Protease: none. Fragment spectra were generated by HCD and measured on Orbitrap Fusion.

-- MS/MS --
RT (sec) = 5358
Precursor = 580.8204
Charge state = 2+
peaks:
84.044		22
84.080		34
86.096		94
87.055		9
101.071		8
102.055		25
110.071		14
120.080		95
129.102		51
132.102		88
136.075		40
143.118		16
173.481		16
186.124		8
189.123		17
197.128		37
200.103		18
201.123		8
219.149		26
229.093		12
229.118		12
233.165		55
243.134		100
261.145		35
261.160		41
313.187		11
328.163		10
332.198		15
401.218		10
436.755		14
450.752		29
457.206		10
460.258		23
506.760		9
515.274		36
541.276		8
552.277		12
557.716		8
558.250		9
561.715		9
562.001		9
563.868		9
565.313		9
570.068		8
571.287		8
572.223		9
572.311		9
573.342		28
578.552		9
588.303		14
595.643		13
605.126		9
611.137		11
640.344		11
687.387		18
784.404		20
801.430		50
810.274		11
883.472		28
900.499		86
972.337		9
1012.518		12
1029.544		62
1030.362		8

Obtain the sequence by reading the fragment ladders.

The precursor sits at m/z 580.8204 with charge 2+, so the neutral mass is 1159.626 Da.

y series, reading in from the C-terminus, initial value water plus a proton (19.018):
y1 132.102: +113.084 = L/I
y2 261.145: +129.043 = E
y? 588.303: +327.158 = unidentified residues
What remains between the final y ion and the whole peptide (MH+)? 572.33 = unidentified residues

Beginning at a proton (1.007), read the b ions from the N-terminus:
b2 261.160: +260.153 = a gap that fits F + L/I (order open)
b3 332.198: +71.038 = A
b4 460.258: +128.060 = Q
b5 573.342: +113.084 = L/I
b6 687.387: +114.045 = N
b7 801.430: +114.043 = N
b8 900.499: +99.069 = V
b9 1029.544: +129.045 = E
Gap between the last b ion and the whole peptide (MH+, less water): 113.08 = L/I

Putting the steps together: [260.153]AQLNNVEL. This is not a full sequence. Mass does not tell L from I, so L stands for either.

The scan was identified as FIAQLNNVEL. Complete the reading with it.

FI weighs 260.152, for the gap of 260.153.
Total: 1159.624 Da calculated, 1159.626 Da from the precursor.

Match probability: 99%
Labelled peaks:
  132.102 y1
  261.145 y2
  588.303 y5
  261.160 b2
  332.198 b3
  460.258 b4
  573.342 b5
  687.387 b6
  801.430 b7
  900.499 b8
  1029.544 b9
  243.134 y2-H2O
  784.404 b7-NH3
  883.472 b8-NH3
  1012.518 b9-NH3
  233.165 a2
  572.311 precursor-NH3 2+
  200.103 int(AQ)
  201.123 int(VE-CO)
  229.093 int(NN)
  229.118 int(VE)
  313.187 int(IAQ)
  328.163 int(NNV)
  457.206 int(NNVE)
  84.044 imm E-H2O
  86.096 imm L/I
  87.055 imm N
  101.071 imm Q
  102.055 imm E
  120.080 imm F